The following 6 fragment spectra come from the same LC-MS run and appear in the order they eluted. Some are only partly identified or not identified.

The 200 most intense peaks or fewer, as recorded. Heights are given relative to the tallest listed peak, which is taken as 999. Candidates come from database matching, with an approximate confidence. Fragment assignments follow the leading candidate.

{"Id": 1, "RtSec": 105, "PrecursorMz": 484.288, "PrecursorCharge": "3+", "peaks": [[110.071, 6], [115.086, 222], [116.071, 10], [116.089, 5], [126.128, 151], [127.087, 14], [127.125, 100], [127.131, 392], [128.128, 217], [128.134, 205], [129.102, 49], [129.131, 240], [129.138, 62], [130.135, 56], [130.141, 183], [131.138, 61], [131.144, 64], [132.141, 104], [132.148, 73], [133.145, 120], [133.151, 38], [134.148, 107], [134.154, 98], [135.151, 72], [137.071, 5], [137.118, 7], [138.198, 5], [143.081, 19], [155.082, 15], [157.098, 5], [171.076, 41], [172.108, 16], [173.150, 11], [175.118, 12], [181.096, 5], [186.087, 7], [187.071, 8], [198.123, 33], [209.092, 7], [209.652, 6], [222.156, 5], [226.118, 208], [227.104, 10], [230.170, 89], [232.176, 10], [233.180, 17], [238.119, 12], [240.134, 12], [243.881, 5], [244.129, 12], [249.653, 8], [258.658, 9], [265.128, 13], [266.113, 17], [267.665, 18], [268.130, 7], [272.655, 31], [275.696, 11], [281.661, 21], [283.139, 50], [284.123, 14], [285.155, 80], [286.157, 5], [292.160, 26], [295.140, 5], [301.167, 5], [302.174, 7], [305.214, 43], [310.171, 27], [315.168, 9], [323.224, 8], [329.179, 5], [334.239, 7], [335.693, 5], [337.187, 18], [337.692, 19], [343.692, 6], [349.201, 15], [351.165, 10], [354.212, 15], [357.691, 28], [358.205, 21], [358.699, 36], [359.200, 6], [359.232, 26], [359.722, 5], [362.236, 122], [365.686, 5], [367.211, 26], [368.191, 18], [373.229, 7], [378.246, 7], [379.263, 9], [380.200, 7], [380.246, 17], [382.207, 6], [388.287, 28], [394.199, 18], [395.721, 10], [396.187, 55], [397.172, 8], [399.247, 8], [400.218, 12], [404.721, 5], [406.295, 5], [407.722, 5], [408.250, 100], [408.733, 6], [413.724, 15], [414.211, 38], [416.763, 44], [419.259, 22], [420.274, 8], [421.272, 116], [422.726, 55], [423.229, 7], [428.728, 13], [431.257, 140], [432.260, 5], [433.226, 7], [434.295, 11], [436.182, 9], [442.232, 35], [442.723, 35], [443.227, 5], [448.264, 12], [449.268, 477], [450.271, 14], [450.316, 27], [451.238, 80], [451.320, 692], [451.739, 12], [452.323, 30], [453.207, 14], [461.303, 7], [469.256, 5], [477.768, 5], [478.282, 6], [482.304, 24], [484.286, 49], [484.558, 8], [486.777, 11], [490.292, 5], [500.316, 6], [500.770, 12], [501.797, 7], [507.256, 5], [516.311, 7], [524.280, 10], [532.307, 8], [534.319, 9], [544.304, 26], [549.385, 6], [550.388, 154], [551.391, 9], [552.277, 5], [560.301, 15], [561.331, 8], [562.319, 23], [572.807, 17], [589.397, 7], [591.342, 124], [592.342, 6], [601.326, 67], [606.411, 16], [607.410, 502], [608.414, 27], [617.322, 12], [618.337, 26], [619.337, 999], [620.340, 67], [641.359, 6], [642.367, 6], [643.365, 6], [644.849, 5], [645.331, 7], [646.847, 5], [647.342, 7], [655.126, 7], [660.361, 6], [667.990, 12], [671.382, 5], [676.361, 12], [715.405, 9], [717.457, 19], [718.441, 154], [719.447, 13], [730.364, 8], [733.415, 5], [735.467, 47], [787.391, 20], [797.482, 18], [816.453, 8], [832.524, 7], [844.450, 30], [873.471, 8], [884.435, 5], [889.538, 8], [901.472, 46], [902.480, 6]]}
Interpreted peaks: 126.13: reporter ion, 127.09: int(GP-28), 127.13: reporter ion, 127.13: reporter ion, 128.13: reporter ion, 128.13: reporter ion, 129.10: int(GV-28), 129.13: reporter ion, 129.14: reporter ion, 130.14: reporter ion, 130.14: reporter ion, 131.14: reporter ion, 131.14: reporter ion, 132.14: reporter ion, 132.15: reporter ion, 133.15: reporter ion, 133.15: reporter ion, 134.15: reporter ion, 134.15: reporter ion, 135.15: reporter ion, 143.08: int(P[+15.9949]G-28), 155.08: int(GP), 157.10: int(GV), 171.08: int(P[+15.9949]G), 186.09: int(QG), 198.12: int(PQ-28), 226.12: int(PQ), 268.13: int(P[+15.9949]GP), 275.70: y2^2+, 283.14: int(GPQ), 285.16: int(QGV), 286.16: int(QGV) M+1, 305.21: intact tag, 334.24: a1, 359.72: y4-17^2+, 362.24: b1, 382.21: int(PQGV), 396.19: int(P[+15.9949]GPQ), 408.25: y5-17^2+, 416.76: y5^2+, 421.27: a2, 431.26: b2-18, 432.26: b2-18 M+1, 434.30: y1-17, 449.27: b2, 450.27: b2 M+1, 451.32: y1, 452.32: y1 M+1, 453.21: int(P[+15.9949]GPQG), 478.28: parent-18^3+, 484.29: parent^3+, 501.80: y7^2+, 534.32: a3, 544.30: b3-18, 550.39: y2, 551.39: y2 M+1, 552.28: int(P[+15.9949]GPQGV), 562.32: b3, 589.40: y3-18, 591.34: a4, 592.34: a4 M+1, 601.33: b4-18, 607.41: y3, 608.41: y3 M+1, 619.34: b4, 620.34: b4 M+1, 717.46: y4-18, 718.44: y4-17, 719.45: y4-17 M+1, 735.47: y4, 816.45: a6, 832.52: y5, 844.45: b6, 873.47: a7, 884.44: b7-17, 889.54: y6, 901.47: b7, 902.48: b7 M+1
Rank 1: [+304.2071]-GSP[+15.9949]GPQGVK[+304.2071] (0.90)

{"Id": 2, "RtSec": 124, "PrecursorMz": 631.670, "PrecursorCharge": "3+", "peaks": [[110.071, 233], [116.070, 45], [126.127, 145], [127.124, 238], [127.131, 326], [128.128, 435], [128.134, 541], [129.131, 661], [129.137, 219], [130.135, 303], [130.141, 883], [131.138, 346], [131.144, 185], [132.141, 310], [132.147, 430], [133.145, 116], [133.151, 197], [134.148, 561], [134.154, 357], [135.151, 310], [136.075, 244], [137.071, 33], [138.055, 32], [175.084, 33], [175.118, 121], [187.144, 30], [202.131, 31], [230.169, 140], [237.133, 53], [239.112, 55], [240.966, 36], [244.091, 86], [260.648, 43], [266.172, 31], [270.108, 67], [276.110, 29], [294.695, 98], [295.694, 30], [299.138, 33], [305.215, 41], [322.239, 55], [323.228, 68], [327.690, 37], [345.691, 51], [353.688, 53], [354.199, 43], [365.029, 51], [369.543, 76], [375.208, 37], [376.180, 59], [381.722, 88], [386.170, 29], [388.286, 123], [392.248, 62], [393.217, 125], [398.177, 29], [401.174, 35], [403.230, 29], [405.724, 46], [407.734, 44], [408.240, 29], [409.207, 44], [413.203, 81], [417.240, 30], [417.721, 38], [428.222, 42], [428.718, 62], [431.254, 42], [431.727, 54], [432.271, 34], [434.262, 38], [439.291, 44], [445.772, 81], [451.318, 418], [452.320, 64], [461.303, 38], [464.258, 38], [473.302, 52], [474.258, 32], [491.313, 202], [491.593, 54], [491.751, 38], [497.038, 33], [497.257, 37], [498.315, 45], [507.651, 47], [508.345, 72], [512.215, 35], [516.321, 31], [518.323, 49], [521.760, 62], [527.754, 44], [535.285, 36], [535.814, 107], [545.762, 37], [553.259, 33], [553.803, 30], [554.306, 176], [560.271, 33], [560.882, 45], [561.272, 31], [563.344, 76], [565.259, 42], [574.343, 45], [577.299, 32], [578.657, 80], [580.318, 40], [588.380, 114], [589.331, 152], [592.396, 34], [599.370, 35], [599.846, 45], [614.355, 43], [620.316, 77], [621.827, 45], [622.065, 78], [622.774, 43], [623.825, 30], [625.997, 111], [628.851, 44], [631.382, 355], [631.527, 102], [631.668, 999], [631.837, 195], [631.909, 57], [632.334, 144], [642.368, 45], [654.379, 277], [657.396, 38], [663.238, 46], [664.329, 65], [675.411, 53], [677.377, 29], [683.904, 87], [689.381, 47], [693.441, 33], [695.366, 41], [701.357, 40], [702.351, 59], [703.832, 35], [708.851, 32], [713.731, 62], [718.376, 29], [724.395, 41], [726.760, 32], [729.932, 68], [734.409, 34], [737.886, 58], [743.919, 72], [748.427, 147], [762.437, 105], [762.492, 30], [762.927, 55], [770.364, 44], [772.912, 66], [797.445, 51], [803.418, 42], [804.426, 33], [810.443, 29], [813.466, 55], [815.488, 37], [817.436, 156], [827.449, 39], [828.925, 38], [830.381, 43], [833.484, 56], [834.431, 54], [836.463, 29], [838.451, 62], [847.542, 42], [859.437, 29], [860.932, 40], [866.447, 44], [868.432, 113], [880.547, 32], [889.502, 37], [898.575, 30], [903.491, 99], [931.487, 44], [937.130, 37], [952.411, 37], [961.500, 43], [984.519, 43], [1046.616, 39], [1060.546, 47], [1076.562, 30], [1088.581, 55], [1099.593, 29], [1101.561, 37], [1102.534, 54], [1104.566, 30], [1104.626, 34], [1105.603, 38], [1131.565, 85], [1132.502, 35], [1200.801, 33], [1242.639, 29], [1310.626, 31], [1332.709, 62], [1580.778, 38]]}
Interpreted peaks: 110.07: Imm-H, 126.13: reporter ion, 127.12: reporter ion, 127.13: reporter ion, 128.13: reporter ion, 128.13: reporter ion, 129.13: reporter ion, 129.14: reporter ion, 130.14: reporter ion, 130.14: reporter ion, 131.14: reporter ion, 131.14: reporter ion, 132.14: reporter ion, 132.15: reporter ion, 133.15: reporter ion, 133.15: reporter ion, 134.15: reporter ion, 134.15: reporter ion, 135.15: reporter ion, 136.08: Imm-Y, 294.70: y2^2+, 305.22: intact tag, 381.72: y4^2+, 392.25: b1, 417.24: y5^2+, 451.32: y1, 452.32: y1 M+1, 473.30: b2-18, 491.31: b2, 588.38: y2, 620.32: y8^2+, 626.00: parent-17^3+, 631.67: parent^3+, 654.38: b3, 657.40: y3-18, 675.41: y3, 762.44: y4, 817.44: b4, 833.48: y5, 903.49: a5, 931.49: b5, 1060.55: b6, 1076.56: y7, 1131.57: b7
Rank 1: [+304.2071]-SVYYNEASSHK[+304.2071] (0.99)

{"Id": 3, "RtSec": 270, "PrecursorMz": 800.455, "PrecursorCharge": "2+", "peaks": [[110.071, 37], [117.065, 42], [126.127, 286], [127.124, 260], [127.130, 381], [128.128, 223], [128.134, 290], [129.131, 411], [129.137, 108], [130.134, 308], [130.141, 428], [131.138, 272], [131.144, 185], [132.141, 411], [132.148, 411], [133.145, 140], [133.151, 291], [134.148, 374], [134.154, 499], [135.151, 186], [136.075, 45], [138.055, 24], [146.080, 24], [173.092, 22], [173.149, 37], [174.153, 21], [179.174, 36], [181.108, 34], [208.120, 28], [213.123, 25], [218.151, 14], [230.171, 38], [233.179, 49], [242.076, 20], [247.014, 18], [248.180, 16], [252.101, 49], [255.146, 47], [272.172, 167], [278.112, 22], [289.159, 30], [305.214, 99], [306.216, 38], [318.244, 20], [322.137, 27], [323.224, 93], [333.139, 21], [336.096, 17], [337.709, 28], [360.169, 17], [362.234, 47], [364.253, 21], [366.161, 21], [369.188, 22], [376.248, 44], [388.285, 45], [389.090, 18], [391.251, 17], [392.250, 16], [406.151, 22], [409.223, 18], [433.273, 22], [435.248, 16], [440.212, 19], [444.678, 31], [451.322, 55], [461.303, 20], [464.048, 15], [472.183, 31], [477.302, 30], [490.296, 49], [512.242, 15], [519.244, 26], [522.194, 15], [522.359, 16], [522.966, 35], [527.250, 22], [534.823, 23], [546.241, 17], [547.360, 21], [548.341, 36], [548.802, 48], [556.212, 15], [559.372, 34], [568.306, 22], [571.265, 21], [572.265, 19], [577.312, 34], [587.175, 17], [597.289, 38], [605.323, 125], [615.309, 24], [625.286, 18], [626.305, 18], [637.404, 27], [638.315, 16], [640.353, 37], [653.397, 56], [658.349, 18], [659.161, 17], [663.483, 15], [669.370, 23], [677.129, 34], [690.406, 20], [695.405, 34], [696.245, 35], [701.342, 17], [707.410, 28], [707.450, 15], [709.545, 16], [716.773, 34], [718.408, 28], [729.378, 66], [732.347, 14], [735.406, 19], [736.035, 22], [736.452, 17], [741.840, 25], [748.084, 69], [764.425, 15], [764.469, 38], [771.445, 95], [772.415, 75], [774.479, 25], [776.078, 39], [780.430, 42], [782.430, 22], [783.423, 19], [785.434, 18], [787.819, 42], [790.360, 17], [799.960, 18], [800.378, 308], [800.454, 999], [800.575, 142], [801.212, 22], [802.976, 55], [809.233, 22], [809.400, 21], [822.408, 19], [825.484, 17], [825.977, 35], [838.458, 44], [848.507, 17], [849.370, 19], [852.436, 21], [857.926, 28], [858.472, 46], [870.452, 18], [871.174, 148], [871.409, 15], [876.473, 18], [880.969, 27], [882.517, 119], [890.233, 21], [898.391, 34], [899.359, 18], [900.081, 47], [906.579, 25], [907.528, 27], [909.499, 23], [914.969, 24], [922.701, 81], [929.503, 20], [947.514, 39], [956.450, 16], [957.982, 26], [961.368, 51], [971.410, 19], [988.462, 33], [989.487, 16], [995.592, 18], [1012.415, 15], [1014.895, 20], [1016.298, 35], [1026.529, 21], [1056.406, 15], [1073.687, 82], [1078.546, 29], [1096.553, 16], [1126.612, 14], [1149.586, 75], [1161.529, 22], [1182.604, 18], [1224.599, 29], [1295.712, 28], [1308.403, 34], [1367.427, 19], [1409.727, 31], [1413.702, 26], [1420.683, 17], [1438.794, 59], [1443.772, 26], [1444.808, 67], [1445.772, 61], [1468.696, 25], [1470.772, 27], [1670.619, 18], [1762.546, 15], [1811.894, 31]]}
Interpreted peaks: 126.13: reporter ion, 127.12: reporter ion, 127.13: reporter ion, 128.13: reporter ion, 128.13: reporter ion, 129.13: reporter ion, 129.14: reporter ion, 130.13: reporter ion, 130.14: reporter ion, 131.14: reporter ion, 131.14: reporter ion, 132.14: reporter ion, 132.15: reporter ion, 133.15: reporter ion, 133.15: reporter ion, 134.15: reporter ion, 134.15: reporter ion, 135.15: reporter ion, 305.21: intact tag, 306.22: intact tag M+1, 362.23: b1, 451.32: y1, 490.30: b3, 522.36: y2, 605.32: b4, 653.40: y3, 707.41: y4-17, 718.41: b5, 800.45: parent^2+, 825.48: y5, 858.47: b7-18, 876.47: b7, 882.52: y6, 929.50: b8-18, 947.51: b8, 995.59: y7, 1078.55: b9, 1149.59: b10
Rank 1: [+304.2071]-GGADIGTAMAK[+304.2071] (0.98)

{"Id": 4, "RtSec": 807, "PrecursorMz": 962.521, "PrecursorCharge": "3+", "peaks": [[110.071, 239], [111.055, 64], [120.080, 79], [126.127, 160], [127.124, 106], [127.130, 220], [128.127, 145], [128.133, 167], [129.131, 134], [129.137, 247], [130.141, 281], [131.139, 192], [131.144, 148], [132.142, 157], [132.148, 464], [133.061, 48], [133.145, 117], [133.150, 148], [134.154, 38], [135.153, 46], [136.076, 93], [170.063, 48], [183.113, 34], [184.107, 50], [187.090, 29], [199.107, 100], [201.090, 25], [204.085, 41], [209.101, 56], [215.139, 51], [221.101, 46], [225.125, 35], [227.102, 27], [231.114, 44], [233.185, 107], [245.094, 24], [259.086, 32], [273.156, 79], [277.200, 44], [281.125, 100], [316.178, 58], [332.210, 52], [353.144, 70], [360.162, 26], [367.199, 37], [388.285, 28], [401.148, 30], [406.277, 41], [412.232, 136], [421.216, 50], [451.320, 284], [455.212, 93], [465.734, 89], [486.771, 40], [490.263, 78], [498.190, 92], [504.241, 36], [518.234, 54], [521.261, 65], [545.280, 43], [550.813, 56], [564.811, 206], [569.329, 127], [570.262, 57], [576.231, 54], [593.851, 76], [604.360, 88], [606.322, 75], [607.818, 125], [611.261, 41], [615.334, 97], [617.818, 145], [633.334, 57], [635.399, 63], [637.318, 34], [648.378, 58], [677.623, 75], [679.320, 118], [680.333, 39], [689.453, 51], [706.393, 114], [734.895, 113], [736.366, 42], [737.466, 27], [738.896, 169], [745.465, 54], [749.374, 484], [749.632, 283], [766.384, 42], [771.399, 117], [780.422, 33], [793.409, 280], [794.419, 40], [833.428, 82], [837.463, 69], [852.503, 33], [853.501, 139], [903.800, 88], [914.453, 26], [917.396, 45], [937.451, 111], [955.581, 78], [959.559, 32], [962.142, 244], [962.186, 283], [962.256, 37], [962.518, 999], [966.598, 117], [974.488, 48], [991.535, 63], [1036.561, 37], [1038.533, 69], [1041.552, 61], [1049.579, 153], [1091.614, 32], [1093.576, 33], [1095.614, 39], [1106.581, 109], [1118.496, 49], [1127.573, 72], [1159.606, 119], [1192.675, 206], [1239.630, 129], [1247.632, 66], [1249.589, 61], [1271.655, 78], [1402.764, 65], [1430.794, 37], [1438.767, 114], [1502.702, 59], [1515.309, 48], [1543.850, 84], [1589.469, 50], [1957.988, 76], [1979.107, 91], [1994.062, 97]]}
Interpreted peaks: 110.07: Imm-H, 126.13: reporter ion, 127.12: reporter ion, 127.13: reporter ion, 128.13: reporter ion, 128.13: reporter ion, 129.13: reporter ion, 129.14: reporter ion, 130.14: reporter ion, 131.14: reporter ion, 131.14: reporter ion, 132.14: reporter ion, 132.15: reporter ion, 133.15: reporter ion, 133.15: reporter ion, 134.15: reporter ion, 135.15: reporter ion, 136.08: Imm-Y, 360.16: int(MDI), 451.32: y1, 455.21: int(PELN[+0.9840]), 564.81: b7^2+, 606.32: b8-18^2+, 615.33: b8^2+, 680.33: b3, 706.39: b10-18^2+, 793.41: b4, 794.42: b4 M+1, 853.50: y5, 962.52: parent^3+, 966.60: y6, 991.54: b6, 1095.61: y7, 1192.68: y8, 1438.77: y10-18, 1994.06: y15
Rank 1: [+304.2071]-EMDIVVHTLSTYPELN[+0.9840]SSIK[+304.2071] (0.90)

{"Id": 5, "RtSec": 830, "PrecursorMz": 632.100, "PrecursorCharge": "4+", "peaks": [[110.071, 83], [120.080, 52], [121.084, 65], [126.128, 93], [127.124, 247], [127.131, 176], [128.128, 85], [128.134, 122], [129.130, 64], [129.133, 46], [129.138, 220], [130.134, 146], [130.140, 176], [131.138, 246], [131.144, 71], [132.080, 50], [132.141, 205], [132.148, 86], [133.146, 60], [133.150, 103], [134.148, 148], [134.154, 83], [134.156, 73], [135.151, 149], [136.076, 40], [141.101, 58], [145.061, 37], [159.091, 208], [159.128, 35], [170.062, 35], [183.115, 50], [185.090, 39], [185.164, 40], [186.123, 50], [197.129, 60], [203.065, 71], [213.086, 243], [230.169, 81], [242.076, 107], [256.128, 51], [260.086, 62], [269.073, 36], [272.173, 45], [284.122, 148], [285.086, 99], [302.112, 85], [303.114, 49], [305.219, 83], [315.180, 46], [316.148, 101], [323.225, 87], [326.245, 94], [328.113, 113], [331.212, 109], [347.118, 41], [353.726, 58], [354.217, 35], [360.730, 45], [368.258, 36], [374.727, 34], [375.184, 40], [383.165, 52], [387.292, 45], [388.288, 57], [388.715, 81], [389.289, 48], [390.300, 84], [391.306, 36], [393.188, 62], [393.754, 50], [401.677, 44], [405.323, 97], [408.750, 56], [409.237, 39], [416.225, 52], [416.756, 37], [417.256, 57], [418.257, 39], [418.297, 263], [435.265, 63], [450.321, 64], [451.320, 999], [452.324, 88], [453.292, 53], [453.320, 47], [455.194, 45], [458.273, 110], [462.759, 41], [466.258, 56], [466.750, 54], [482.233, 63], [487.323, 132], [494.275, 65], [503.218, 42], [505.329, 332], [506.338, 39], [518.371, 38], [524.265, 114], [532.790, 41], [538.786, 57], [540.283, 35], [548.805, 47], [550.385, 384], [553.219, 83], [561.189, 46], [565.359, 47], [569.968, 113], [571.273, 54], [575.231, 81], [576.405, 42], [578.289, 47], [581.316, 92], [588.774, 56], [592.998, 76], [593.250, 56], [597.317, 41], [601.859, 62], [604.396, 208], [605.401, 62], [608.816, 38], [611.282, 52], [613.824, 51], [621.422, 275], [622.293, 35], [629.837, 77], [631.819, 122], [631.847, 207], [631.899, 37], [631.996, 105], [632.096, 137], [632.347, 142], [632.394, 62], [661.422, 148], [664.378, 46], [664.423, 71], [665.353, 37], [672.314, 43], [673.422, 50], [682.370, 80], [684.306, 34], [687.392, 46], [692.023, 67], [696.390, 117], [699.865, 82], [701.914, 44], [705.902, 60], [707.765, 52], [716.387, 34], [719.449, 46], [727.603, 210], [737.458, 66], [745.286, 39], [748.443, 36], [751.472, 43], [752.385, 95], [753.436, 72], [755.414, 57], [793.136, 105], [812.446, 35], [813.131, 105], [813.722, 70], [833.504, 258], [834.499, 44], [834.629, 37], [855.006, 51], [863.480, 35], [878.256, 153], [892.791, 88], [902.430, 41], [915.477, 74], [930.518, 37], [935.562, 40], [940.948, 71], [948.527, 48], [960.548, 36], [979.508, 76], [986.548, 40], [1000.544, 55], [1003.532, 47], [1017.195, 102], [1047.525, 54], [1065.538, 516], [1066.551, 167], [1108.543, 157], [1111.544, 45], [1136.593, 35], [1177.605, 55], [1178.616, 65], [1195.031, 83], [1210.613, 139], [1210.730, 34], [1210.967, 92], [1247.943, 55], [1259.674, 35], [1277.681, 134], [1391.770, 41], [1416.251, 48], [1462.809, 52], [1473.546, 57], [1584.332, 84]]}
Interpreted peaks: 126.13: reporter ion, 127.12: reporter ion, 127.13: reporter ion, 128.13: reporter ion, 128.13: reporter ion, 129.13: reporter ion, 129.13: reporter ion, 129.14: reporter ion, 130.13: reporter ion, 130.14: reporter ion, 131.14: reporter ion, 131.14: reporter ion, 132.14: reporter ion, 132.15: reporter ion, 133.15: reporter ion, 133.15: reporter ion, 134.15: reporter ion, 134.15: reporter ion, 134.16: reporter ion, 135.15: reporter ion, 159.09: Imm-W, 242.08: int(GSD-18), 260.09: int(GSD), 284.12: int(PDA), 316.15: int(SDL), 326.25: int(LVI), 328.11: int(DPD), 347.12: int(GSDS), 390.30: a1, 391.31: a1 M+1, 417.26: y5^2+, 418.30: b1, 451.32: y1, 452.32: y1 M+1, 466.26: y6-17^2+, 487.32: b2-18, 505.33: b2, 550.39: y2, 576.41: a3, 604.40: b3, 605.40: b3 M+1, 621.42: y3, 631.85: parent^4+, 632.10: parent^4+ M+1, 632.35: parent^4+ M+2, 661.42: b4, 748.44: b5, 833.50: y5, 863.48: b6, 930.52: y6-18, 948.53: y6, 1047.53: b8-18, 1065.54: b8, 1066.55: b8 M+1, 1178.62: b9, 1259.67: b10-18, 1277.68: b10
Rank 1: [+304.2071]-ISVGSDSDLVIWDPDAVK[+304.2071] isolated at M+1 (0.99)

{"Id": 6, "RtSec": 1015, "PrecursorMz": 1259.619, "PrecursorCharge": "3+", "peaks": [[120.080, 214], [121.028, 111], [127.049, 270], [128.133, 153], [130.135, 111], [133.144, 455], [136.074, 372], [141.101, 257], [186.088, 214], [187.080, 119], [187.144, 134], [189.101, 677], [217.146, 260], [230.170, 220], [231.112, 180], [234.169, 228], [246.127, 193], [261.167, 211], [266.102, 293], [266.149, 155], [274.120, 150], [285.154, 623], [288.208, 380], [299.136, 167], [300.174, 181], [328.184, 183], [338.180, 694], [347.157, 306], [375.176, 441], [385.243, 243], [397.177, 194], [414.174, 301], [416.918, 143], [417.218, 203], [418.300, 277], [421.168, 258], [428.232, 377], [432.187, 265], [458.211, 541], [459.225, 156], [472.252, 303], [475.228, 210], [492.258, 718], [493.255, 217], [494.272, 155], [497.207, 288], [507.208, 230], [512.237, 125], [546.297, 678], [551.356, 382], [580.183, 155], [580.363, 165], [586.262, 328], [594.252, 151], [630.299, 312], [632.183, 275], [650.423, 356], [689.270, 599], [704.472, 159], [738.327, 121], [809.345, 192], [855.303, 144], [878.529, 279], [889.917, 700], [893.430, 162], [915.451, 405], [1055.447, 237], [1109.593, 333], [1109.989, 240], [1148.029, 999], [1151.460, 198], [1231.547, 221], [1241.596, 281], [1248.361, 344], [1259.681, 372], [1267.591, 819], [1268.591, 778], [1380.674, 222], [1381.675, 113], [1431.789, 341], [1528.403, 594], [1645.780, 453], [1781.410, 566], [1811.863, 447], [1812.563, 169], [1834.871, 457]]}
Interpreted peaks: 120.08: Imm-F, 128.13: reporter ion, 130.14: reporter ion, 133.14: reporter ion, 136.07: Imm-Y, 338.18: y2, 475.23: y4-17, 492.26: y4, 551.36: b2, 650.42: b3, 878.53: b5, 893.43: y7, 1811.86: y15-17
Rank 1: [+304.2071]-FVVLDDDYIGDEFIGQYTIPFEC[+57.0215]LQPGYR isolated at M+3 (0.60)

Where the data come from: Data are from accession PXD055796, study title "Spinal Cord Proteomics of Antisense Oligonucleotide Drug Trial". The sample analysed here came from Homo sapiens. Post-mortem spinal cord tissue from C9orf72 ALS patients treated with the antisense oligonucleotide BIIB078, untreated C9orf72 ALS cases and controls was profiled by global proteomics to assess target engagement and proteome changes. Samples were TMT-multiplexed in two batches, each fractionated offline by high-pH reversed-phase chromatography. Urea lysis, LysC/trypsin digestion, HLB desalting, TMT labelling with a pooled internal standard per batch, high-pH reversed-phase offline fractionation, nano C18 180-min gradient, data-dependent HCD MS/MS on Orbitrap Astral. Recorded for this sample: run type: fraction series; material: spinal cord tissue; extract: high-pH reversed-phase peptide fraction; fraction: 86. The proteins were cleaved with trypsin. Fragmentation: HCD; instrument: Orbitrap Astral.